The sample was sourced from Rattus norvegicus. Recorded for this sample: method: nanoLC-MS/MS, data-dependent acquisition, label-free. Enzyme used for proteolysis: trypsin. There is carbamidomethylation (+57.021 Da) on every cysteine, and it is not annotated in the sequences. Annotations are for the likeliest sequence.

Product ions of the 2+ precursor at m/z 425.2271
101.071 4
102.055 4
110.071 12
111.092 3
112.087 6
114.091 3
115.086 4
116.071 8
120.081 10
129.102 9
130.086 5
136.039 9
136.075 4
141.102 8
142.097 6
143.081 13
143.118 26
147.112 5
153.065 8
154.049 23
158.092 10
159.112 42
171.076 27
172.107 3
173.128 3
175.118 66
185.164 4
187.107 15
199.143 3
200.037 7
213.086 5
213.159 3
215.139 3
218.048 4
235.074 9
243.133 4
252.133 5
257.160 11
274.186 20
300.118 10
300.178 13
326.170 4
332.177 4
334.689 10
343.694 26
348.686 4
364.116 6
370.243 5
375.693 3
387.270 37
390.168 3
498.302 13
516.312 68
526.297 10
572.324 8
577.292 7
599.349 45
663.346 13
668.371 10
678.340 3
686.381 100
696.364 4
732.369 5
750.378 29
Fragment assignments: immonium E = 102.055, immonium R-17 = 112.087, y1-17 = 158.092, a2 = 159.112, y1 = 175.118, b2 = 187.107, y2-17 = 257.160, y2 = 274.186, y5-64(2+) = 300.178, y5(2+) = 332.177, y6-64(2+) = 343.694, internal-SM[Oxidation]E = 364.116, y3-17 = 370.243, y6(2+) = 375.693, y3 = 387.270, internal-M[Oxidation]EL = 390.168, y4-18 = 498.302, y4 = 516.312, y5-64 = 599.349, y5 = 663.346, y6-64 = 686.381, y6-18 = 732.369, y6 = 750.378
Best candidate: VSM[Oxidation]ELVR, very high
PTMs: oxidation on M3
Elemental formula: C35H64N10O12S
Calculated monoisotopic mass: 848.4426 Da
Precursor error: -3.5 ppm
Matched intensity: 64%
Cleavages seen: 6 of 6
Protein's organism: Rattus norvegicus
Residues whose order the peaks leave open: none